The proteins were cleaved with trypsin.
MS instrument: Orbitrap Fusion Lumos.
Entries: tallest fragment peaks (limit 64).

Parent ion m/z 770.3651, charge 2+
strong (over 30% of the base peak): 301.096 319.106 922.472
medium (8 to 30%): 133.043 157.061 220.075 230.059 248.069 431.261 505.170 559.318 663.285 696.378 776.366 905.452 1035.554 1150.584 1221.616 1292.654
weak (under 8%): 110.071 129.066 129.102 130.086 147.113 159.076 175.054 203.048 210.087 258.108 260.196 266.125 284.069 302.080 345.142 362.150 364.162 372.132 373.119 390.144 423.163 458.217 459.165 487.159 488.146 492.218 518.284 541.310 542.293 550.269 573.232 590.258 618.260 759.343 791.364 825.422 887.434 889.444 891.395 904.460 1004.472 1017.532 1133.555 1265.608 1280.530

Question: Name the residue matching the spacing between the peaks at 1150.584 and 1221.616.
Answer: Peak-to-peak difference 71.032; matches alanine (A), residue mass 71.037.

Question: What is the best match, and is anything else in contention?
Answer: C[Carbamidomethyl]SAADLPEHQGNLK (firm)

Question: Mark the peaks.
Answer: 110.071 is Imm-H, 129.102 is y1-18, 130.086 is y1-17, 133.043 is a1, 147.113 is y1, 159.076 is internal SA, 220.075 is a2, 230.059 is b2-18, 248.069 is b2, 258.108 is internal AAD, 260.196 is y2, 266.125 is internal HQ, 301.096 is b3-18, 319.106 is b3, 345.142 is internal SAAD, 362.150 is a4, 364.162 is internal PEH, 372.132 is b4-18, 390.144 is b4, 431.261 is y4, 487.159 is b5-18, 492.218 is internal PEHQ, 505.170 is b5, 518.284 is y9^2, 542.293 is y5-17, 559.318 is y5, 663.285 is internal PEHQGN, 696.378 is y6, 825.422 is y7, 904.460 is y8-18, 905.452 is y8-17, 922.472 is y8, 1035.554 is y9, 1133.555 is y10-17, 1150.584 is y10, 1221.616 is y11, 1280.530 is b12, 1292.654 is y12

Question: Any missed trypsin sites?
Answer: There are none.

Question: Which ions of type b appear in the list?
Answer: b2, b3, b4, b5 and b12.